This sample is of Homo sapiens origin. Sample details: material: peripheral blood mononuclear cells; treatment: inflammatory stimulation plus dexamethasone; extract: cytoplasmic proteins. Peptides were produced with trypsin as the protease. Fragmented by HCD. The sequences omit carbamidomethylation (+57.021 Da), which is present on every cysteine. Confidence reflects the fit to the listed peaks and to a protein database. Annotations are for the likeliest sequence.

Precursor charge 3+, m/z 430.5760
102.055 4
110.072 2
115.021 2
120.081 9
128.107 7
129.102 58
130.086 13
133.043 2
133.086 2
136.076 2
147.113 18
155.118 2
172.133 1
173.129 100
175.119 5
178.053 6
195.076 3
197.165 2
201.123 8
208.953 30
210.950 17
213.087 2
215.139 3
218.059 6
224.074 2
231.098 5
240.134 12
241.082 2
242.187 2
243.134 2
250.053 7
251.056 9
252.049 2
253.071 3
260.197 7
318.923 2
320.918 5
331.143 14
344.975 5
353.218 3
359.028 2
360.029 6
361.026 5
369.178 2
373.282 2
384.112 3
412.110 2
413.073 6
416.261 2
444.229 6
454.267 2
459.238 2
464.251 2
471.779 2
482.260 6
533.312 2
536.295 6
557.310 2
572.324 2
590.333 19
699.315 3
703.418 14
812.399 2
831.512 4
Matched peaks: 147.11: y1 +K, 260.20: y2 +L, 373.28: y3 +L, 533.31: y4 +C, 590.33: y5 +G, 703.42: y6 +I, 831.51: y7 +K, 416.26: y7 2+, 201.12: b2 +SL, 129.10: y1-H2O, 130.09: y1-NH3, 242.19: y2-H2O, 471.78: y8-H2O 2+, 536.30: y9-H2O 2+, 173.13: a2, 215.14: int LE-CO, 218.06: int GC, 243.13: int LE, 331.14: int IGC, 444.23: int IGCL, 459.24: int KIGC, 102.06: immonium E, 133.04: immonium C(cam)
Peptide: SLEEKIGCLLK [near certain, 99%]
Molecular formula: C56H100N14O18S; Monoisotopic mass: 1288.7061 Da; Error: +0.1 ppm; From protein: Lupus La protein (SSB, P05455); Species: Homo sapiens; Observed mass: 1288.706 Da